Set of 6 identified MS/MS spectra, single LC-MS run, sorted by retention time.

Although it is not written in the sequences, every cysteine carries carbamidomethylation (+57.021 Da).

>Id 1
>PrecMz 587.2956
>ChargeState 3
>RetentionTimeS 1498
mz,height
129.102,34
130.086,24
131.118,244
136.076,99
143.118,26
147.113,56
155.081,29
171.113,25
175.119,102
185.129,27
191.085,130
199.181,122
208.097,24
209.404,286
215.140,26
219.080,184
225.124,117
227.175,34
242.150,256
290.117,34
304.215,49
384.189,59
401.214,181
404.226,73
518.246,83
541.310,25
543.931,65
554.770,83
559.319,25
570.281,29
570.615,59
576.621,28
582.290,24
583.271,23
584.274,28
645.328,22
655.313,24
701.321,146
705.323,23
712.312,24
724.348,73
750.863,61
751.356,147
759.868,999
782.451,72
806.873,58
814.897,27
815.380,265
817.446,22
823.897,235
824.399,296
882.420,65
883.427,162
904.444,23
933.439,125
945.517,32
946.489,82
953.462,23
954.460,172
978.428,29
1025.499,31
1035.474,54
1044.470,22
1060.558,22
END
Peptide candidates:
#1 LQALRAEYNN[Deamidated]GQPER (highly likely)
Chemical formula: C74H118N24O26; Precursor error: +0.0 ppm; Backbone bonds with an ion: 8 of 14; Protein match: DUF4124 domain-containing protein (H16_A2334, Q0K991); Order not shown by the fragments: L4-E7, N10-Q12, P13-E14
Matched peaks: 136.08 Imm-Y, 175.12 y1, 185.13 int. AL, 225.12 b2-17, 242.15 b2, 384.19 y3-17, 401.21 y3, 701.32 y6, 724.35 y12^2, 750.86 y13-18^2, 751.36 y13-17^2, 759.87 y13^2, 782.45 b7, 814.90 y14-18^2, 823.90 y14^2, 824.40 y14^2 iso1, 945.52 b8, 978.43 y8

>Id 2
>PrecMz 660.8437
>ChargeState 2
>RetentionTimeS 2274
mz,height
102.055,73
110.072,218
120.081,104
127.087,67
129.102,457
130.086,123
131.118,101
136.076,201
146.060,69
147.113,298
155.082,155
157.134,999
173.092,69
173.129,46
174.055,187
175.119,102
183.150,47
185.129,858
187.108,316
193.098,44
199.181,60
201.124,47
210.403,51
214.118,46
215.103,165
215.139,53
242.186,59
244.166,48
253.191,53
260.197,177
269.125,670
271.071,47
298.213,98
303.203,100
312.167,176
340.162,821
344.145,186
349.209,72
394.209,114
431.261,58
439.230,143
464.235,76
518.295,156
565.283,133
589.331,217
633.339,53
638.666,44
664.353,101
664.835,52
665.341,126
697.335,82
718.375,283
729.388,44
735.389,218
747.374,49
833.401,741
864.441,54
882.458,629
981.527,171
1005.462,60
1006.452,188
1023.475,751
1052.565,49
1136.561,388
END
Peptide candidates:
#1 [Delta:H(2)C(2)]-AGNAVFAVTDTTK (highly likely)
Precursor error: +0.5 ppm; Backbone bonds with an ion: 10 of 12; Protein match: Alanine--tRNA ligase (alaS, Q0K823); Order not shown by the fragments: A1-G2
Matched peaks: 120.08 Imm-F, 127.09 a2, 129.10 y1-18, 130.09 y1-17, 147.11 y1, 155.08 b2, 269.13 b3, 312.17 a4, 340.16 b4, 349.21 y3, 439.23 b5, 464.24 y4, 565.28 y5, 664.35 y6, 735.39 y7, 864.44 y8-18, 882.46 y8, 981.53 y9, 1052.57 y10

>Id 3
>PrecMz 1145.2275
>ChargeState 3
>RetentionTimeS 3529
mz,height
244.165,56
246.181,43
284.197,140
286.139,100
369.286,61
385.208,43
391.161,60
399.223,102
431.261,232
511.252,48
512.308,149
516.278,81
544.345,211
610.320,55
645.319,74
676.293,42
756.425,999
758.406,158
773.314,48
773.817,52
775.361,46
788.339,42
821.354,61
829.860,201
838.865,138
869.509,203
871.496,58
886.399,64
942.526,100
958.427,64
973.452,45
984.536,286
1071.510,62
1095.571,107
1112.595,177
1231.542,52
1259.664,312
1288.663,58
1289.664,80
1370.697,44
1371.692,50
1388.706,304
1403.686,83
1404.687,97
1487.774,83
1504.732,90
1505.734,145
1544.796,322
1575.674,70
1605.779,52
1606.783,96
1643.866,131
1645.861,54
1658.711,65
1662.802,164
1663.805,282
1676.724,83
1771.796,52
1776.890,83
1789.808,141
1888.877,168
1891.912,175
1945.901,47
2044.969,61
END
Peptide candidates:
#1 LSDDAGYVHLCTNETIVGVEFQDIPDIGQVK with an M+1 precursor (almost certain)
Chemical formula: C150H234N38O52S; Backbone bonds with an ion: 17 of 30; Protein match: Phosphoserine aminotransferase (serC, Q0KDI3); Order not shown by the fragments: L1-H9, T12-E14, P25-D26, G28-Q29, V30-K31
Matched peaks: 246.18 y2, 286.14 int. GVE, 385.21 int. VGVE, 391.16 int. FQD, 431.26 y4, 511.25 int. PDIGQ, 544.35 y5, 610.32 int. PDIGQV, 756.43 y7, 788.34 b14^2, 829.86 b15-18^2, 838.87 b15^2, 869.51 y8, 886.40 b16-18^2, 958.43 b9, 973.45 b18^2, 984.54 y9, 1071.51 b10, 1095.57 y10-17, 1112.60 y10, 1231.54 b11, 1259.66 y11, 1370.70 y12-18, 1371.69 y12-18 iso1, 1388.71 y12, 1487.77 y13, 1544.80 y14, 1575.67 b14, 1643.87 y15, 1658.71 b15-18, 1676.72 b15, 1771.80 b16-18, 1789.81 b16, 1888.88 b17, 1945.90 b18, 2044.97 b19

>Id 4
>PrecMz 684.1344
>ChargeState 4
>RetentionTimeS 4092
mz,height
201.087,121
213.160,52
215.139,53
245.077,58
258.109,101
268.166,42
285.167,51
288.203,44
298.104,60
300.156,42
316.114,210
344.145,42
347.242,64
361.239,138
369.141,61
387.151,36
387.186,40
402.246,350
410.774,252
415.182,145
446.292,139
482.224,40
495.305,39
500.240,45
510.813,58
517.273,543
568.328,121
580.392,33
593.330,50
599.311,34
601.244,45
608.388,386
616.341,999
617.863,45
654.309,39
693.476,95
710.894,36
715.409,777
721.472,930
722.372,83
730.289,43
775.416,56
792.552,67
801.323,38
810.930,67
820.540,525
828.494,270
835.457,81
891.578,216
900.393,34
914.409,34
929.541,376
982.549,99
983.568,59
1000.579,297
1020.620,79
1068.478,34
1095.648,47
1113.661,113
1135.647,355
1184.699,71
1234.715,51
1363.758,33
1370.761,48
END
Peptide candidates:
#1 AGRPLLIVAEDVEGEALATLVVN[Deamidated]NIR (highly likely)
#2 AGRPLLIVAEDVEGEALATLVVNN[Deamidated]IR (less likely)
These differ only in where the modification sits.
Chemical formula: C120H205N33O39; Precursor error: +0.5 ppm; Backbone bonds with an ion: 21 of 25; Protein match: Chaperonin GroEL (groEL, Q0KDR7); Order not shown by the fragments: A1-R3, P4-L5, I25-R26
Matched peaks (top candidate): 201.09 int. AE, 213.16 int. IV, 215.14 int. TL, 245.08 int. ED, 258.11 int. GEA, 285.17 b3, 288.20 y2, 298.10 int. AED-18, 300.16 int. VAE, 316.11 int. AED, 344.15 int. EDV, 361.24 b7^2, 387.15 int. EGEA, 402.25 y3, 410.77 b8^2, 415.18 int. VAED, 446.29 b9^2, 495.31 b5, 510.81 b10^2, 517.27 y4, 568.33 b11^2, 580.39 a6, 599.31 y5-17, 608.39 b6, 616.34 y5, 617.86 b12^2, 693.48 a7, 710.89 b14^2, 715.41 y6, 721.47 b7, 775.42 b15^2, 810.93 b16^2, 820.54 b8, 828.49 y7, 891.58 b9, 929.54 y8, 1000.58 y9, 1020.62 b10, 1095.65 y10-18, 1113.66 y10, 1135.65 b11, 1184.70 y11, 1234.72 b12, 1363.76 b13, 1370.76 y13

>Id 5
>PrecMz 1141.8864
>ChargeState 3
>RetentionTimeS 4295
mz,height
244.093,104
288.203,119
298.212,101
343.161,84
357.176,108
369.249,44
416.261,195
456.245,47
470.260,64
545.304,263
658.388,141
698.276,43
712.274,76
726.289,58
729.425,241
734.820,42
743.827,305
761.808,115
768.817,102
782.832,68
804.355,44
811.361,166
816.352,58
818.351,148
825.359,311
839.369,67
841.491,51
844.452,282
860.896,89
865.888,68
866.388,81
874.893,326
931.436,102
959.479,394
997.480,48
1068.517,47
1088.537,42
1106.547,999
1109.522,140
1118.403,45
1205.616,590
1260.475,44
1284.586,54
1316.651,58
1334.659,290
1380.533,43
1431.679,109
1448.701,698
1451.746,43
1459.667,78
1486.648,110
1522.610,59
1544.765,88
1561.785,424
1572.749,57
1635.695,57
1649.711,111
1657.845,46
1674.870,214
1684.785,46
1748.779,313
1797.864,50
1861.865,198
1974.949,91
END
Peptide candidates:
#1 LLAAGSEM[Oxidation]AHASESDYVIINEVFDDALEQLR with an M+1 precursor (almost certain)
Chemical formula: C148H232N38O53S; Backbone bonds with an ion: 20 of 30; Protein match: Guanylate kinase (gmk, Q0KD23); Order not shown by the fragments: L1-A3, G5-H10, S12-E13, S14-D15, L30-R31
Matched peaks: 244.09 int. NE, 288.20 y2, 298.21 b3, 343.16 int. NEV, 357.18 int. INE, 369.25 b4, 416.26 y3, 456.25 int. INEV, 470.26 int. IINE, 545.30 y4, 658.39 y5, 729.43 y6, 734.82 b15-18^2, 743.83 b15^2, 816.35 b16-18^2, 825.36 b16^2, 844.45 y7, 865.89 b17-18^2, 866.39 b17-18^2 iso1, 874.89 b17^2, 931.44 b18^2, 959.48 y8, 997.48 b10, 1068.52 b11, 1088.54 y9-18, 1106.55 y9, 1109.52 b21^2, 1205.62 y10, 1284.59 b13, 1316.65 y11-18, 1334.66 y11, 1431.68 y12-17, 1448.70 y12, 1486.65 b15, 1544.77 y13-17, 1561.79 y13, 1649.71 b16, 1657.85 y14-17, 1674.87 y14, 1684.79 b17-64, 1748.78 b17, 1797.86 b18-64, 1861.87 b18, 1974.95 b19

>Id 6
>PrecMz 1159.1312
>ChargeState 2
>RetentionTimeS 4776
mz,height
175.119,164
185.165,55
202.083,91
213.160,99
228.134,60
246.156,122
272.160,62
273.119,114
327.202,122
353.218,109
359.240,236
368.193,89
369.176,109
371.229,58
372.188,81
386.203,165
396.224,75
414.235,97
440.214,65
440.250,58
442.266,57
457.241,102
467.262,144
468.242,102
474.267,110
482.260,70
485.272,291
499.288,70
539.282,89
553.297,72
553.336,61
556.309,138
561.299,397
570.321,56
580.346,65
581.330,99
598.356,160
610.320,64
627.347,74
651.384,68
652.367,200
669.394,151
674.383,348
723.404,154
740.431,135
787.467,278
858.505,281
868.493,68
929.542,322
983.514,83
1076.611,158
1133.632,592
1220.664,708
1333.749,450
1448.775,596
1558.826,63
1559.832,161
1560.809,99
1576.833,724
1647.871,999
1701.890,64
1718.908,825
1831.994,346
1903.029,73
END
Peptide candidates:
#1 VLNSALAAQDLSGFAALLSDIAR with an M+1 precursor (almost certain)
Chemical formula: C102H170N28O33; Backbone bonds with an ion: 21 of 22; Protein match: Uncharacterized protein (H16_A1355, Q0KBX8); Order not shown by the fragments: V1-L2
Matched peaks: 175.12 y1, 185.17 a2, 202.08 int. NS, 213.16 b2, 228.13 int. LN, 246.16 y2, 272.16 int. SAL, 273.12 int. NSA, 327.20 b3, 359.24 y3, 386.20 int. LNSA, 396.22 b4-18, 414.24 b4, 457.24 y4-17, 467.26 b5-18, 468.24 b5-17, 474.27 y4, 485.27 b5, 561.30 y5, 580.35 b6-18, 581.33 b6-17, 598.36 b6, 651.38 b7-18, 652.37 b7-17, 669.39 b7, 674.38 y6, 723.40 b8-17, 740.43 b8, 787.47 y7, 858.51 y8, 868.49 b9, 929.54 y9, 983.51 b10, 1076.61 y10, 1133.63 y11, 1220.66 y12, 1333.75 y13, 1448.78 y14, 1558.83 y15-18, 1559.83 y15-18 iso1, 1576.83 y15, 1647.87 y16, 1701.89 y17-17, 1718.91 y17, 1831.99 y18, 1903.03 y19

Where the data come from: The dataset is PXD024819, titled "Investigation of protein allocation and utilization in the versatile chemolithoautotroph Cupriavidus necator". The origin of the sample is Cupriavidus necator H16. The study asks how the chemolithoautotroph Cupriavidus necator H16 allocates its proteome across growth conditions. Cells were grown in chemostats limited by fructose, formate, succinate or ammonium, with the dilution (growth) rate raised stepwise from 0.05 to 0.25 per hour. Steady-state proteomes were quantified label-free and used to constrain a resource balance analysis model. Enzymatic digestion was performed using trypsin. Instrument: Q Exactive HF, HCD.